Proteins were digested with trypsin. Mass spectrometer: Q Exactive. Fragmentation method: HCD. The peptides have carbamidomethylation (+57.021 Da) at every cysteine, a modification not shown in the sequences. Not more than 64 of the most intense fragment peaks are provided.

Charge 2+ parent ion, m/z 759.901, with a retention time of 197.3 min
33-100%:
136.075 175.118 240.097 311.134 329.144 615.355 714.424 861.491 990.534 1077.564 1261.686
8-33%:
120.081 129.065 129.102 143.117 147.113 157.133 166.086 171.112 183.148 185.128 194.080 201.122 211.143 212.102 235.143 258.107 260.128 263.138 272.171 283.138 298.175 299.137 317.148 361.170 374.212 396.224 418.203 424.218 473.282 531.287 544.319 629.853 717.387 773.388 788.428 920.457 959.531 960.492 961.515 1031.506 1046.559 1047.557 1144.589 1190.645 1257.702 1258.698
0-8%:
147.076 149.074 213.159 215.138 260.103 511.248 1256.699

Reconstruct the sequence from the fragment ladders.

Precursor m/z 759.901, charge 2+, neutral mass 1517.787 Da.

Reading from the C-terminal end, the y series starts at water plus a proton (19.018):
y1 175.118: +156.100 = R
y3 374.212: +199.094 = a gap consistent with A + Q
y4 473.282: +99.070 = V
y5 544.319: +71.037 = A
y6 615.355: +71.036 = A
y7 714.424: +99.069 = V
y8 861.491: +147.067 = F
y9 990.534: +129.043 = E
y10 1077.564: +87.030 = S
y11 1190.645: +113.081 = L/I
y12 1261.686: +71.041 = A
Remaining mass between the last y ion and MH+: 257.11 = a gap consistent with A + W, or E + Q

Reading from the N-terminal end, the b series starts at a proton (1.007):
b2 258.107: +257.100 = a gap consistent with A + W, or C(+57.02) + P, or E + Q
b3 329.144: +71.037 = A

What the steps support is <gap 257.100>ALSEFVAAV<gap 199.094>R; they leave the rest open. Leu and Ile weigh the same, so both are written L.

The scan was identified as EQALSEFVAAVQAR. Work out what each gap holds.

The gap of 257.100 is EQ, calculated 257.101.
The gap of 199.094 is QA, calculated 199.096.
Whole peptide: calculated 1517.784 Da, measured 1517.787.

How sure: very strong
Assignments:
120.08 → imm. F
143.12 → VA-CO internal
157.13 → AL-CO internal
171.11 → VA internal
175.12 → y1
185.13 → AL internal
201.12 → LS internal
240.10 → b2-H2O
258.11 → b2
311.13 → b3-H2O
329.14 → b3
374.21 → y3
424.22 → b4-H2O
473.28 → y4
511.25 → b5-H2O
544.32 → y5
615.36 → y6
714.42 → y7
861.49 → y8
990.53 → y9
1077.56 → y10
1190.65 → y11
1261.69 → y12
Probably mixed in: MQPLSPAFIDQLR [z=2] - b2 260.10, y4 531.29, y8 959.53, y9 1046.56, y11 1256.70